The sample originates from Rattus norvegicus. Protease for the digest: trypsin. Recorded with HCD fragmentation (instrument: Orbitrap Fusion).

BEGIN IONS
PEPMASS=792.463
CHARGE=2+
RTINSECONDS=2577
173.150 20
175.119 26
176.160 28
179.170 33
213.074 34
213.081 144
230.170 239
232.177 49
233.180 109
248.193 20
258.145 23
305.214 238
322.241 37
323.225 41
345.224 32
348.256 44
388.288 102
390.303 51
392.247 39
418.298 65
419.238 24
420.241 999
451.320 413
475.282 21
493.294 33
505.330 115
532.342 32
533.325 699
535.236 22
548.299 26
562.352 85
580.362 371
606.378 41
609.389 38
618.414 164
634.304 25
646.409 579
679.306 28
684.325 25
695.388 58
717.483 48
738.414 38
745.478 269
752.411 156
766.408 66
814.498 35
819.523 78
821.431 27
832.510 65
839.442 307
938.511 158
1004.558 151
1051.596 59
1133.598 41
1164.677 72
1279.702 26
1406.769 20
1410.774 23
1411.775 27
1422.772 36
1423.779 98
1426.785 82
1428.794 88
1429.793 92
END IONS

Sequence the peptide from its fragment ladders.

With m/z 792.463 and charge 2+, the precursor has a neutral mass of 1582.911 Da.

y ladder, starting at 19.018 for water plus a proton, read from the C-terminus:
y1 451.320: +432.302 = K(+304.21)
y2 580.362: +129.042 = E
y3 695.388: +115.026 = D
y4 752.411: +57.023 = G
y5 839.442: +87.031 = S
y6 938.511: +99.069 = V
y7 1051.596: +113.085 = L/I
y8 1164.677: +113.081 = L/I
Gap between the last y ion and the whole peptide (MH+): 419.24 = D with the terminal +304.21

The b series goes from the N-terminus, and its starting value is a proton (1.007):
b1 420.241: +419.234 = D with the terminal +304.21
b2 533.325: +113.084 = L/I
b3 646.409: +113.084 = L/I
b4 745.478: +99.069 = V
b5 832.510: +87.032 = S
b7 1004.558: +172.048 = tentatively D + G, order unknown
b8 1133.598: +129.040 = E
From the last b ion to the whole peptide (MH+ - H2O): 432.31 = K(+304.21)

The match is [TMTpro]-DLIVSGDEK[TMTpro] (calculated mass 1582.906 Da). Caveat: nothing in these steps tells L from I.

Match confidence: 99%
Peaks accounted for: 451.32: y1; 580.36: y2; 695.39: y3; 752.41: y4; 839.44: y5; 938.51: y6; 1051.60: y7; 1164.68: y8; 420.24: b1; 533.33: b2; 646.41: b3; 745.48: b4; 832.51: b5; 1004.56: b7; 1133.60: b8; 562.35: y2-H2O; 821.43: y5-H2O; 814.50: b5-H2O; 392.25: a1; 505.33: a2; 618.41: a3; 717.48: a4; 305.21: cleaved tag